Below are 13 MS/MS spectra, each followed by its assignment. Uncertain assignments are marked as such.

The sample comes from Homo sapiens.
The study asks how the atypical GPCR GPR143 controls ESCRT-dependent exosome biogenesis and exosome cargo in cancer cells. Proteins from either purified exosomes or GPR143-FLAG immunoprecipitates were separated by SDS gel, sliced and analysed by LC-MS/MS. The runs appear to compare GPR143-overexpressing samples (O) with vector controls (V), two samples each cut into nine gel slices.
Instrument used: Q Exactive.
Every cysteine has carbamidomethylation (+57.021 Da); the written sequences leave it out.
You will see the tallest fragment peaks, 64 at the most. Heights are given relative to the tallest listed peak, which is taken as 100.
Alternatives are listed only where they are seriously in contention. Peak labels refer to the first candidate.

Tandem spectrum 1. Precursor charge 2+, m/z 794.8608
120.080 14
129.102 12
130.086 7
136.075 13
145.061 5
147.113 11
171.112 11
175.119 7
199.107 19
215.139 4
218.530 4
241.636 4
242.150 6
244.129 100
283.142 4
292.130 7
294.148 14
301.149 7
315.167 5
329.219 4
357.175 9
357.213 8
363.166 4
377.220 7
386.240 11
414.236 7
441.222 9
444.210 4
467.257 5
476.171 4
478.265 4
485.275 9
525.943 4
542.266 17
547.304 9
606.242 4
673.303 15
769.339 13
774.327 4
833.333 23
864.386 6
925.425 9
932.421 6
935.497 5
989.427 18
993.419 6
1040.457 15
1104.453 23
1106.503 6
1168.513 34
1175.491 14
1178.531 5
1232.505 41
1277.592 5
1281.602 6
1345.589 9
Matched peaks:
147.113	y1 +K
294.148	y2 +M(ox)
441.222	y3 +F
542.266	y4 +T
673.303	y5 +M
833.333	y6 +C
989.427	y8 +GV
1104.453	y9 +D
1175.491	y10 +A
1232.505	y11 +G
1345.589	y12 +L
145.061	b2 +SG
244.129	b3 +V
357.213	b4 +L
414.236	b5 +G
485.275	b6 +A
129.102	y1-H2O
130.086	y1-NH3
377.220	y3-CH4SO
478.265	y4-CH4SO
769.339	y6-CH4SO
925.425	y8-CH4SO
1040.457	y9-CH4SO
1168.513	y11-CH4SO
1281.602	y12-CH4SO
467.257	b6-H2O
329.219	a4
386.240	a5
171.112	int LG
242.150	int LGA
357.175	int LGAD
120.080	imm. F
Suggested sequence: SGVLGADGVCMTFM(ox)K, 99%

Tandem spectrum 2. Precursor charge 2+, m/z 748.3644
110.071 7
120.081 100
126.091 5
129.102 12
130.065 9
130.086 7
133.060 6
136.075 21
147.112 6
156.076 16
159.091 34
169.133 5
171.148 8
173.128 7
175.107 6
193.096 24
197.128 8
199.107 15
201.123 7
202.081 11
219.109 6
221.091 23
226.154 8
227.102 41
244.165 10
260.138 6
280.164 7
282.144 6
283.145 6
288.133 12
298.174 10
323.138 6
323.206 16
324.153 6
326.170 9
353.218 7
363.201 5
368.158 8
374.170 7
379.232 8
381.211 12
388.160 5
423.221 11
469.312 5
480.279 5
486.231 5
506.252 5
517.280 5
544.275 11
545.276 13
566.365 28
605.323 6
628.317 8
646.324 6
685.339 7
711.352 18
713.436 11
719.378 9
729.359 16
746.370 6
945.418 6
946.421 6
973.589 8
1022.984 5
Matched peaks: no ion series assigned
Suggested sequence: unknown

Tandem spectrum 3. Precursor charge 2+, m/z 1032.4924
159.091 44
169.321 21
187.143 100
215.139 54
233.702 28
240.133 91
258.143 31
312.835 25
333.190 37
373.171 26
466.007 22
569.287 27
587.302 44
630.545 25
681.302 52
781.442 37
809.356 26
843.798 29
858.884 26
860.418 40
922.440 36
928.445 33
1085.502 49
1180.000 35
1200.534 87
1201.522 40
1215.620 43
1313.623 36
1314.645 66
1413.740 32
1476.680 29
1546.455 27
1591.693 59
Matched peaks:
333.190	y2 +WK
681.302	y5 +TSC
809.356	y6 +Q
922.440	y7 +I
1085.502	y8 +Y
1200.534	y9 +D
1313.623	y10 +I
1476.680	y11 +Y
1591.693	y12 +D
860.418	y13²⁺ +K
215.139	b2 +TI
587.302	b5 +EKD
569.287	b5-H2O
187.143	a2
240.133	int EK-H2O
258.143	int EK
373.171	int EKD
159.091	imm. W
1201.522	y9 13C
1314.645	y10 13C
Suggested sequence: TIEKDYIDYIQTSCWK with an M+1 precursor, 99%

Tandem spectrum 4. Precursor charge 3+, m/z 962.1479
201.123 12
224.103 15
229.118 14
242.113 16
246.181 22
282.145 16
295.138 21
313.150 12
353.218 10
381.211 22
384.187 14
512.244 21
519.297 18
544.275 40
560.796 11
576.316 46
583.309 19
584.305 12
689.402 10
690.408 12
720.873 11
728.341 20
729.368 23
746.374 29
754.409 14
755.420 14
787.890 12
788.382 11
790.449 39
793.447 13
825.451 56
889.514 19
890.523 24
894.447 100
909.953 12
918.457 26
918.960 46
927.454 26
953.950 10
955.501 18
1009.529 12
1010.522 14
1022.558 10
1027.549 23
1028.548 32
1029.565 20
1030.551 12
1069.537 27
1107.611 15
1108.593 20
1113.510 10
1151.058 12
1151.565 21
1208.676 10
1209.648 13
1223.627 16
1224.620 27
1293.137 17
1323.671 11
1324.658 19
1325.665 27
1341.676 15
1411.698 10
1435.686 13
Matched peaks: no ion series assigned
Suggested sequence: unassigned

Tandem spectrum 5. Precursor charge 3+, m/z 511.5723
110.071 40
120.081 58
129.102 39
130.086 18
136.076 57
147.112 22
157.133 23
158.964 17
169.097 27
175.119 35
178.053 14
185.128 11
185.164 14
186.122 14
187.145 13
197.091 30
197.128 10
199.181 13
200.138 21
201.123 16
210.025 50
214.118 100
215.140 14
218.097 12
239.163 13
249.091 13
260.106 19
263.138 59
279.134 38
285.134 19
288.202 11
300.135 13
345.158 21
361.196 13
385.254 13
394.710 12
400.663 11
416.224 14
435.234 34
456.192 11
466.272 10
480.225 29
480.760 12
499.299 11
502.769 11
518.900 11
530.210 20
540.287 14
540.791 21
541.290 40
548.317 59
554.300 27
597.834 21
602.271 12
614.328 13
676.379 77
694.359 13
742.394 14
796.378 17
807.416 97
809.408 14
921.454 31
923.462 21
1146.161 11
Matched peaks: no ion series assigned
Suggested sequence: no confident match

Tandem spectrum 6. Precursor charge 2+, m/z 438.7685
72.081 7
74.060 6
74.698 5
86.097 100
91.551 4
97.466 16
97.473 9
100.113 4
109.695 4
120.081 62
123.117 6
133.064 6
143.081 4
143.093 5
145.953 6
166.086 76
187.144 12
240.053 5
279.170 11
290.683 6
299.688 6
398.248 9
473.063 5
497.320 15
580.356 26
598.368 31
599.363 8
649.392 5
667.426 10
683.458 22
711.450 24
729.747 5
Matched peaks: no ion series assigned
Suggested sequence: unassigned

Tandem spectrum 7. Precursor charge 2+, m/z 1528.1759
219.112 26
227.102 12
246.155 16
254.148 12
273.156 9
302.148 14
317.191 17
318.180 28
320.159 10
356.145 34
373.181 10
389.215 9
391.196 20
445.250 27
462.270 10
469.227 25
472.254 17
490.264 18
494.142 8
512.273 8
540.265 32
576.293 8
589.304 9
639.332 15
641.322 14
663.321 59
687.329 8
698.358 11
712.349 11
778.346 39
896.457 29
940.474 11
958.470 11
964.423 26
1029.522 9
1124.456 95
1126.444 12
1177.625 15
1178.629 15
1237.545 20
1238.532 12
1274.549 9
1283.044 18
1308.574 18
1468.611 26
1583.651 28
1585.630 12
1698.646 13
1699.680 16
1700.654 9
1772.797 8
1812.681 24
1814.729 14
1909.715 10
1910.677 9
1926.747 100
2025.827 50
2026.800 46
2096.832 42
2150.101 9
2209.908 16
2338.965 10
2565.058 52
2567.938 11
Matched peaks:
246.155	y2 +AR
317.191	y3 +A
445.250	y4 +Q
576.293	y5 +M
663.321	y6 +S
778.346	y7 +D
964.423	y8 +W
1124.456	y9 +C
1237.545	y10 +I
1308.574	y11 +A
1468.611	y12 +C
1583.651	y13 +D
1698.646	y14 +D
1812.681	y15 +N
1926.747	y16 +N
2025.827	y17 +V
2096.832	y18 +A
2209.908	y19 +L
2338.965	y20 +E
2565.058	y22 +PE
1283.044	y22²⁺
219.112	b2 +FA
318.180	b3 +V
389.215	b4 +A
490.264	b5 +T
958.470	b9
1029.522	b10 +A
1909.715	y16-NH3
1274.549	y22-NH3²⁺
472.254	b5-H2O
698.358	b7-H2O
940.474	b9-H2O
462.270	a5
227.102	int PE
356.145	int PEE
469.227	int PEEL
540.265	int PEELA
639.332	int PEELAV
1238.532	y10 13C
2026.800	y17 13C
Suggested sequence: FAVATPEELAVNNDDCAICWDSMQAAR with an M+1 precursor, 99%

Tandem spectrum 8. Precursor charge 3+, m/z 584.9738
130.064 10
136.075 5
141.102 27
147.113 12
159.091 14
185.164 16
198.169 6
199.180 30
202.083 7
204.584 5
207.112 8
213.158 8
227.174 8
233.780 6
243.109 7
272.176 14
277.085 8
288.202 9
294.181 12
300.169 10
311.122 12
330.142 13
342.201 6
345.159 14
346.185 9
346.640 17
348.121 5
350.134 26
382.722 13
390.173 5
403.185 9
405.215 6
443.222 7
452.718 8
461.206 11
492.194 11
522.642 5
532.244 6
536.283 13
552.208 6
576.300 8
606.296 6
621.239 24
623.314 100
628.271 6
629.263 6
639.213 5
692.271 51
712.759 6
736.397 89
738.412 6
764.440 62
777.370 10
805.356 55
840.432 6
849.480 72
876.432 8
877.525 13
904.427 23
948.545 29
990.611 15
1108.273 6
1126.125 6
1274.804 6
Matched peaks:
147.113	y1 +K
294.181	y2 +F
536.283	y4 +NQ
623.314	y5 +S
736.397	y6 +I
849.480	y7 +L
948.545	y8 +V
345.159	b3 +CAL
492.194	b4 +M(ox)
621.239	b5 +E
692.271	b6 +A
805.356	b7 +L
904.427	b8 +V
405.215	y3-NH3
628.271	b6-CH4SO
840.432	b8-CH4SO
777.370	a7
876.432	a8
185.164	int LV-CO
199.180	int LI-CO
202.083	int SN
213.158	int LV
227.174	int LI
243.109	int NQ
277.085	int M(ox)E
330.142	int SNQ
348.121	int M(ox)EA
390.173	int LM(ox)E
443.222	int ISNQ
461.206	int ALM(ox)E
Suggested sequence: CALM(ox)EALVLISNQFK, 99%

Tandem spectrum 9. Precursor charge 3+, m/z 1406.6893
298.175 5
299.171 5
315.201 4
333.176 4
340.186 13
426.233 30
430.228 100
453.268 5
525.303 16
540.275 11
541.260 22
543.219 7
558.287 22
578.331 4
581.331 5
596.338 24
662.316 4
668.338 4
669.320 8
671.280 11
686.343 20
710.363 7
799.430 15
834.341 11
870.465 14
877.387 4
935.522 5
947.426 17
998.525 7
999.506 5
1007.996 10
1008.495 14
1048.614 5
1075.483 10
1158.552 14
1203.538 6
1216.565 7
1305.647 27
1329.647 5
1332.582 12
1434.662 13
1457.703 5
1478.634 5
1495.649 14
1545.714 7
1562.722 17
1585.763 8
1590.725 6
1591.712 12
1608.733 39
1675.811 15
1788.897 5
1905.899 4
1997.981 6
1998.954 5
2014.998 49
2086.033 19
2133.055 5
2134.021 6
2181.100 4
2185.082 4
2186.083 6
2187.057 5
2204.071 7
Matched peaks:
333.176	y3 +DAK
430.228	y4 +P
558.287	y5 +Q
686.343	y6 +Q
799.430	y7 +L
870.465	y8 +A
998.525	y9 +Q
1158.552	y10 +C
1434.662	y12 +EF
1562.722	y13 +Q
1675.811	y14 +I
1788.897	y15 +I
2014.998	y17 +PE
1007.996	y17²⁺
2086.033	y18 +A
2185.082	y19 +V
543.219	b5
671.280	b6 +Q
834.341	b7 +Y
947.426	b8 +L
1075.483	b9 +Q
1203.538	b10 +Q
1332.582	b11 +E
1495.649	b12 +Y
1608.733	b13 +L
1905.899	b16 +PSL
2204.071	b19 +QVA
540.275	y5-H2O
541.260	y5-NH3
668.338	y6-H2O
669.320	y6-NH3
1478.634	b12-NH3
1590.725	b13-H2O
1591.712	b13-NH3
2187.057	b19-NH3
298.175	int LPS
299.171	int QVA
340.186	int PEI
426.233	int PSLQ
453.268	int PEII
525.303	int PSLQV
581.331	int PEIIQ
596.338	int PSLQVA
710.363	int PEIIQE
1008.495	y17²⁺ 13C
2186.083	y19 13C
Suggested sequence: GPECVQYLQQEYLPSLQVAPEIIQEFCQALQQPDAK, 99%

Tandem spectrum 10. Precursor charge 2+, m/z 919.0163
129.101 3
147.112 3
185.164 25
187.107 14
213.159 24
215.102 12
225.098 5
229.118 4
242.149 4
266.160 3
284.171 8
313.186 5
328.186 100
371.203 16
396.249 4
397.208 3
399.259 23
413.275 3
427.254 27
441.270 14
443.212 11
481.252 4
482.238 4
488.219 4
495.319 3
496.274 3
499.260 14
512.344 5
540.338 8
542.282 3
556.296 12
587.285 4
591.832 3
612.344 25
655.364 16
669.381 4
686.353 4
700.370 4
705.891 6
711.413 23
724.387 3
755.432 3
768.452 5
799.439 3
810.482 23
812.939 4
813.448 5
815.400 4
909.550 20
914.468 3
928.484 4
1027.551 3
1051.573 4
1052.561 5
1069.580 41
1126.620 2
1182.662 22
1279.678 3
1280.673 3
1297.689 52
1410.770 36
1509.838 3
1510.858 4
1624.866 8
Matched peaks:
147.112	y1 +K
284.171	y2 +H
371.203	y3 +S
499.260	y4 +Q
612.344	y5 +L
711.413	y6 +V
810.482	y7 +V
909.550	y8 +V
1069.580	y9 +C
1182.662	y10 +L
591.832	y10²⁺
1297.689	y11 +D
1410.770	y12 +L
705.891	y12²⁺
1509.838	y13 +V
1624.866	y14 +D
812.939	y14²⁺
213.159	b2 +VL
328.186	b3 +D
427.254	b4 +V
540.338	b5 +L
655.364	b6 +D
768.452	b7 +L
928.484	b8 +C
1027.551	b9 +V
1126.620	b10 +V
129.101	y1-H2O
266.160	y2-H2O
481.252	y4-H2O
482.238	y4-NH3
1051.573	y9-H2O
1052.561	y9-NH3
1279.678	y11-H2O
1280.673	y11-NH3
185.164	a2
399.259	a4
512.344	a5
187.107	int DV-CO
215.102	int DV
225.098	int SH
229.118	int LD
242.149	int LQ
441.270	int LDVL
443.212	int DVLD
488.219	int DLCV
813.448	y14²⁺ 13C
1510.858	y13 13C
Suggested sequence: VLDVLDLCVVVLQSHK, 99%

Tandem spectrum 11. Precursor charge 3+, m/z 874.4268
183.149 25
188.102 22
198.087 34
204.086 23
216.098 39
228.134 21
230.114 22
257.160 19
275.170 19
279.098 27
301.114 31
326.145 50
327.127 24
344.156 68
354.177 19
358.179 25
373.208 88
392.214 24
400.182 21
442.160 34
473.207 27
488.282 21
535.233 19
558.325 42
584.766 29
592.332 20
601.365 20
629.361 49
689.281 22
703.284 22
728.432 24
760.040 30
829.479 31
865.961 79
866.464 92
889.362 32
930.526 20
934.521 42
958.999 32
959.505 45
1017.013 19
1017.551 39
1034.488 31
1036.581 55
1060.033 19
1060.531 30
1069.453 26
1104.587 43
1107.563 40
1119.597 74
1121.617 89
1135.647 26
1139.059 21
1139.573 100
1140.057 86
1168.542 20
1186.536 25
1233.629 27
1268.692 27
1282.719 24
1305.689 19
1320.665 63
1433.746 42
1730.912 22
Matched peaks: no ion series assigned
Suggested sequence: not identified

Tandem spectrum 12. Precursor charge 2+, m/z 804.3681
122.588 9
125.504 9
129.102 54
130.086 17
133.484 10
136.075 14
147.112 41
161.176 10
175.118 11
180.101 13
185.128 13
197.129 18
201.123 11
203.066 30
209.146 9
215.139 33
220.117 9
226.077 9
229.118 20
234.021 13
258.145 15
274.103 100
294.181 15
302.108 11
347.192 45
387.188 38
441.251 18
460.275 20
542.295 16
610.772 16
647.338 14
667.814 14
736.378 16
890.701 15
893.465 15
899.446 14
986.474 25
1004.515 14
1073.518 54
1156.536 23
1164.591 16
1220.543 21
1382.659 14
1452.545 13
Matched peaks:
147.112	y1 +K
294.181	y2 +F
441.251	y3 +F
542.295	y4 +T
736.378	y6 +GH
899.446	y7 +Y
986.474	y8 +S
1073.518	y9 +S
1220.543	y10 +M(ox)
610.772	y10²⁺
203.066	b2 +SD
274.103	b3 +A
387.188	b4 +L
129.102	y1-H2O
130.086	y1-NH3
1156.536	y10-CH4SO
185.128	int AL
136.075	imm. Y
Suggested sequence: SDALM(ox)SSYGHTFFK with an M+1 precursor, 99%

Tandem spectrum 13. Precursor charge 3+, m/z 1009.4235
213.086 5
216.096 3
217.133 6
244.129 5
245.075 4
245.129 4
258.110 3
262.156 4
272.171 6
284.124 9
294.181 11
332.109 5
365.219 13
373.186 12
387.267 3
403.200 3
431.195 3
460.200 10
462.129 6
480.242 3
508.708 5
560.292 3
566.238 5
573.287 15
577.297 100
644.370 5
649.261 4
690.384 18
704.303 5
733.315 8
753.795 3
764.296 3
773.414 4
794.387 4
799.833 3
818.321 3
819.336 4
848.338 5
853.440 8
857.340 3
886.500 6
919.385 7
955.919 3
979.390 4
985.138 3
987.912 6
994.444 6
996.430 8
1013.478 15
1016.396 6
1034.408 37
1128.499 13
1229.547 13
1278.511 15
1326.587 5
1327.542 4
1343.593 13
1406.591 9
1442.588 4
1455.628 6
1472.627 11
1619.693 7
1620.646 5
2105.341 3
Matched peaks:
294.181	y2 +FK
365.219	y3 +A
480.242	y4 +D
577.297	y5 +P
690.384	y6 +L
853.440	y7 +Y
1013.478	y8 +C
1128.499	y9 +D
1229.547	y10 +T
1343.593	y11 +N
1472.627	y12 +E
1619.693	y13 +M(ox)
996.430	y16²⁺ +PFQ
332.109	b3 +TDD
460.200	b4 +K
573.287	b5 +I
733.315	b6 +C
848.338	b7 +D
919.385	b8 +A
1034.408	b9 +D
566.238	b10²⁺ +P
1278.511	b11 +F
1406.591	b12 +Q
1326.587	y11-NH3
1455.628	y12-NH3
987.912	y16-NH3²⁺
1016.396	b9-H2O
508.708	b9-H2O²⁺
213.086	int DP
216.096	int NT
217.133	int PF-CO
244.129	int DK
245.129	int PF
284.124	int ADP
373.186	int PFQ
431.195	int ADPF
462.129	int CDAD
649.261	int PFQM(ox)E
Suggested sequence: TDDKICDADPFQM(ox)ENTDCYLPDAFK with an M+1 precursor, 99%